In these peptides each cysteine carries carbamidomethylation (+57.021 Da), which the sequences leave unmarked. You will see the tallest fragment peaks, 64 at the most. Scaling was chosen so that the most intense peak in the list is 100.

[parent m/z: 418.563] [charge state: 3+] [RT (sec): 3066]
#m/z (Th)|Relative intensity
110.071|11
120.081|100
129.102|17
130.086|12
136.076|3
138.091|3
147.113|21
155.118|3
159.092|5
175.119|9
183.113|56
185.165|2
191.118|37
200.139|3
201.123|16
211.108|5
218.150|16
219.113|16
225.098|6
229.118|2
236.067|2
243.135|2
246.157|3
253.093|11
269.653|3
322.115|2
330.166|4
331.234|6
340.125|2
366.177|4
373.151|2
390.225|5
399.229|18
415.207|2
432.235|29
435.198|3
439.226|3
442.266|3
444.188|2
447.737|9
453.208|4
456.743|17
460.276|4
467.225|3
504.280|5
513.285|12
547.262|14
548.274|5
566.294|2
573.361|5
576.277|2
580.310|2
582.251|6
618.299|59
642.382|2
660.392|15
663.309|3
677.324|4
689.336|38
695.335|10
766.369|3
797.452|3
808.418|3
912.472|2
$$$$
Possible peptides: {"EVLDHSLEIAK": "almost certain"}
Elemental formula: C55H92N14O19 | Monoisotopic mass: 1252.6663 Da | Explained intensity: 34% | Backbone bonds with an ion: 9 of 10 | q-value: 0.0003
Marked peaks: y_1 at 147.11, y_2 at 218.15, y_3 at 331.23, y_4 at 460.28, y_5 at 573.36, y_6 at 660.39, y_7 at 797.45, y_7^2+ at 399.23, y_8 at 912.47, y_8^2+ at 456.74, y_9^2+ at 513.29, b_2 at 229.12, y_1-H2O at 129.10, y_1-NH3 at 130.09, y_2-H2O at 200.14, y_4-H2O at 442.27, y_6-H2O at 642.38, y_7-H2O^2+ at 390.23, y_8-H2O^2+ at 447.74, y_9-H2O^2+ at 504.28, b_2-H2O at 211.11, b_5-H2O at 576.28, b_6-H2O at 663.31, a_2 at 201.12, int DHS-H2O at 322.12, int SLE at 330.17, int DHS at 340.13, int LDH at 366.18, int LDHS at 453.21, int HSLE at 467.23, immonium H at 110.07

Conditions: Digestion protease: trypsin. Instrument: Orbitrap Exploris 480; fragmentation: HCD.